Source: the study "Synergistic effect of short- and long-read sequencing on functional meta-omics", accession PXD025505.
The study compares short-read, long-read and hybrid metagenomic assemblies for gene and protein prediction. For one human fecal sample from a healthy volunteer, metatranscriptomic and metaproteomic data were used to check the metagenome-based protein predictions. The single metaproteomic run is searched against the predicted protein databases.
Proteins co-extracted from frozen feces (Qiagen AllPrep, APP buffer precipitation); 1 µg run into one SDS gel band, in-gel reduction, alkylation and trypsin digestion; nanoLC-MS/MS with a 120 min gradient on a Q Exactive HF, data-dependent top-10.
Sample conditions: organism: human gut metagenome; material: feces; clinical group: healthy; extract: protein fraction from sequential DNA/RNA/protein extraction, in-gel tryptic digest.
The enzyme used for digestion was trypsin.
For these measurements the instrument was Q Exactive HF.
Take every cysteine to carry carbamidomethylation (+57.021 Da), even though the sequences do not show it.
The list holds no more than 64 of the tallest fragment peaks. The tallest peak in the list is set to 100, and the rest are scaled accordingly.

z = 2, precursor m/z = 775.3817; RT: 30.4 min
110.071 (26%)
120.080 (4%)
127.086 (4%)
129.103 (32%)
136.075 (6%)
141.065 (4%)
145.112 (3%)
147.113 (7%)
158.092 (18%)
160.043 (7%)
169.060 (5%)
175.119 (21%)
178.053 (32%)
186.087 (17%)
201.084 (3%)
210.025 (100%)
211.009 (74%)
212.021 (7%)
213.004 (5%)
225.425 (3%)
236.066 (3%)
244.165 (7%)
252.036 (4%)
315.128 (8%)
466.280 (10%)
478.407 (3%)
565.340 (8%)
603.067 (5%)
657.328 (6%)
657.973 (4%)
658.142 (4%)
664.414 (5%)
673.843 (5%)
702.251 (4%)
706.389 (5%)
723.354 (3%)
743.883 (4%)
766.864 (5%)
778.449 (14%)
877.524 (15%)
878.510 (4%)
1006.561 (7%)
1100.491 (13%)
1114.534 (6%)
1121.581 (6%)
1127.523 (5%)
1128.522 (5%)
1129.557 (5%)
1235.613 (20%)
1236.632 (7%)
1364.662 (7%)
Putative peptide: NAENDEVNVVYKR
Confidence: very high
Runners-up: none found
Calculated mass: 1548.7532 Da | Precursor mass error: -2.8 ppm | Intensity explained: 30% | Measured neutral mass: 1548.749 Da | Order taken from the database: N1-A2, Y11-K12
Annotated peaks: immonium Y = 136.075, a2 = 158.092, b2-NH3 = 169.060, y1 = 175.119, b2 = 186.087, b3 = 315.128, y3 = 466.280, y4 = 565.340, y5 = 664.414, y11-H2O^2 = 673.843, precursor-NH3^2 = 766.864, y6 = 778.449, y7 = 877.524, y8 = 1006.561, y9 = 1121.581, y10 = 1235.613, y11 = 1364.662